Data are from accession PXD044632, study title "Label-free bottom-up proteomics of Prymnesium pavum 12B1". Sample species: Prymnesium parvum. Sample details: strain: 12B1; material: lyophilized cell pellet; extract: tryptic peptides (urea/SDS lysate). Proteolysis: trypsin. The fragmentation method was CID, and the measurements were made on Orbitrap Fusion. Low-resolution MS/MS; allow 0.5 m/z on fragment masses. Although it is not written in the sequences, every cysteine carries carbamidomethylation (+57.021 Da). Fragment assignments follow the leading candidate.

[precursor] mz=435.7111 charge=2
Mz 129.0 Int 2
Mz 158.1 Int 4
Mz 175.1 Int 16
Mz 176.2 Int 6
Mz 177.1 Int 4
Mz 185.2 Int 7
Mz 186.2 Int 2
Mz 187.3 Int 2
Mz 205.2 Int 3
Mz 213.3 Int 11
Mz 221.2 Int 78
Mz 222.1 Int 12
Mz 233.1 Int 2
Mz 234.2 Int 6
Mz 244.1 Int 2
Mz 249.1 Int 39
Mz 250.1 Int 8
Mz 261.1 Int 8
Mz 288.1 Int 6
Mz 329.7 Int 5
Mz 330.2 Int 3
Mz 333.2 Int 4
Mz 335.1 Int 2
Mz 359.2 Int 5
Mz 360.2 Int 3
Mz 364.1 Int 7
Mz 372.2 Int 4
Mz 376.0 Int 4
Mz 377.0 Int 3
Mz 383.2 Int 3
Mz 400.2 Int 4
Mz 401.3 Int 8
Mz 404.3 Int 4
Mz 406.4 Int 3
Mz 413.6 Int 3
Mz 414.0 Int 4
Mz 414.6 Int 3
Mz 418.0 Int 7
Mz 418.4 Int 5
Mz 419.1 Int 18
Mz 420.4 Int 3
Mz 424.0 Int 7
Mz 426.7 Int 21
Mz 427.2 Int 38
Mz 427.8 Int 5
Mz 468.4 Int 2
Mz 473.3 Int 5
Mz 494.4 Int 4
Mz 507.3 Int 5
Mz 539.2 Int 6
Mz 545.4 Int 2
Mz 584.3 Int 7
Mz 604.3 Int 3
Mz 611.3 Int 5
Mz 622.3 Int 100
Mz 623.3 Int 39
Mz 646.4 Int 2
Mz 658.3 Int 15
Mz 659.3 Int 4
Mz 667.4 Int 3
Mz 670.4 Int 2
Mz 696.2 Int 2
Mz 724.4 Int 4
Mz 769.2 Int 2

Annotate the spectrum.
y2 234.2, y3 333.2, y5 507.3, y6 622.3, b2 249.1, b3 364.1, b7 724.4, y6-18 604.3, a2 221.2, p-18^2 426.7, y6+i 623.3

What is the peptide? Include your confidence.
TFDSSVSK
Confidence in the match: very strong
Alternatives: none in contention

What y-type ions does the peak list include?
y2, y3, y5 and y6.

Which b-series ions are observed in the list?
b2, b3 and b7.

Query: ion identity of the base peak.
m/z: 622.3 | Ion: y6 | Description: the last 6 residues (DSSVSK), charge 1+

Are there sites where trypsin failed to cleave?
Count: 0.